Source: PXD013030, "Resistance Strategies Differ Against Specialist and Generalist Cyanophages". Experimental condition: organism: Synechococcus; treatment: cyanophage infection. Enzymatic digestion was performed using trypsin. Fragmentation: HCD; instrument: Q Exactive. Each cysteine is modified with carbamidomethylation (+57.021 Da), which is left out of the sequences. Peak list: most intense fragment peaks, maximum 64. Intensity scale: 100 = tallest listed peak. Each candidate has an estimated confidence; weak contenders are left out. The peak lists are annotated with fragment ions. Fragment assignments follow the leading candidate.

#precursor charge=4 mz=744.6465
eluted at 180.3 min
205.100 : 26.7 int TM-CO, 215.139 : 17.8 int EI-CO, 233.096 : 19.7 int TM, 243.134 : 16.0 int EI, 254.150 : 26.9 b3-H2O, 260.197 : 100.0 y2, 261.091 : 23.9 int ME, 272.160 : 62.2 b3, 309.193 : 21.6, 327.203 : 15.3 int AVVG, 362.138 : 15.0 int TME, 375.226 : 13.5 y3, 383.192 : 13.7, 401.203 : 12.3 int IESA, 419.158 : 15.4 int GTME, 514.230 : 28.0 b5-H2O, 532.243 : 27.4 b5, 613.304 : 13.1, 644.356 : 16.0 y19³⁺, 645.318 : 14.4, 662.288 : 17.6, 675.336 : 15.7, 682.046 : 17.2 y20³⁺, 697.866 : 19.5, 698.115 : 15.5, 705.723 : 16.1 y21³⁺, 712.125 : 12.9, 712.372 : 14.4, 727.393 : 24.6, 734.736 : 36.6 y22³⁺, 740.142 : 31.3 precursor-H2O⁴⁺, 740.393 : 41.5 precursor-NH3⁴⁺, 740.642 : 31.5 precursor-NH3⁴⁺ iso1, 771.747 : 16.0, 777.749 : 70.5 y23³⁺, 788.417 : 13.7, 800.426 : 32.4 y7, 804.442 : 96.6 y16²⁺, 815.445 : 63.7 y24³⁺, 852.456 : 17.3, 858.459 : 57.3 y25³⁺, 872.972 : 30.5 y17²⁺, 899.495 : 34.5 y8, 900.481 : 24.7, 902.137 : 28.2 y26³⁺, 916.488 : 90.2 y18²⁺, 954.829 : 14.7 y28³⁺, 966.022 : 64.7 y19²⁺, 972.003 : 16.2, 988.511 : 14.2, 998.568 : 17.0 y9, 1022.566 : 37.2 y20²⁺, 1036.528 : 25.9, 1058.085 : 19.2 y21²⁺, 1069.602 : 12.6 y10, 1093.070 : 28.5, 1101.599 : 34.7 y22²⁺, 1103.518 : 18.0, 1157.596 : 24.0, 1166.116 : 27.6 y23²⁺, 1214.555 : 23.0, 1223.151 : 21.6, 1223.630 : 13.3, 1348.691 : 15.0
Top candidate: LGTMEIESALVSHPAVAEAAVVGRPDDLK - 0.99
Modified residues: none; Elemental formula: C129H215N35O43S; Calculated mass: 2974.5434 Da; Observed mass: 2974.557 Da